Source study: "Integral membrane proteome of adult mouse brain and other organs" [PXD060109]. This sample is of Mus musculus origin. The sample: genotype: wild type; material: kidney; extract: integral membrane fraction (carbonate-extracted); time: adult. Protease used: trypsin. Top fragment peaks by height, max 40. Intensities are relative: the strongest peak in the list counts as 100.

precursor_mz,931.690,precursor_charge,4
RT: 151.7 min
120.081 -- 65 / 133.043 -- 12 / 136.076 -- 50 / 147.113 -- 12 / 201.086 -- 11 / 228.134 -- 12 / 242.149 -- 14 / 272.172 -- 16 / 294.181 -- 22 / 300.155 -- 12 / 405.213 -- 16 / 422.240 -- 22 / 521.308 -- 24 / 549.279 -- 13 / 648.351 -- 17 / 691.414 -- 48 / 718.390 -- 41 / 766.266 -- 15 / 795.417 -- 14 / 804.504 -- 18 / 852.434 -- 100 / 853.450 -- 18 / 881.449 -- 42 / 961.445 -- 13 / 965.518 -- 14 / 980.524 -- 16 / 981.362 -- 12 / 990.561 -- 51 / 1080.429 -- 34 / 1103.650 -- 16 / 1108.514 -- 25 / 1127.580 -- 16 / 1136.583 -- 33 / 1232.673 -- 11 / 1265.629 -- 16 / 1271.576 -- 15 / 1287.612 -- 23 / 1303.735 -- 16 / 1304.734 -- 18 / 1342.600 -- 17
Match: SEEM[Oxidation]C[Carbamidomethyl]LSQVFLQVEAAYC[Carbamidomethyl]C[Carbamidomethyl]VAELGELGLVQFK - 90%
Chemical formula: C162H255N39O53S4 | Bond coverage: 13 of 31 | From protein: V-type proton ATPase 116 kDa subunit a 4 (Atp6v0a4, Q920R6) | Location: 7-38 | Organism: Mus musculus | Observed mass: 3722.731 Da
Peaks accounted for:
120.08  Imm-F
990.56  y9
136.08  Imm-Y
691.41  y6
1080.43  b9
521.31  y4
294.18  y2
422.24  y3
1304.73  y12+i
804.50  y7
1103.65  y10
1303.74  y12
405.21  y3-NH3
766.27  b6
242.15  int. LQ
228.13  int. QV
300.16  int. VEA
133.04  Imm-C(cam)
147.11  y1
981.36  b8
201.09  int. EA
1232.67  y11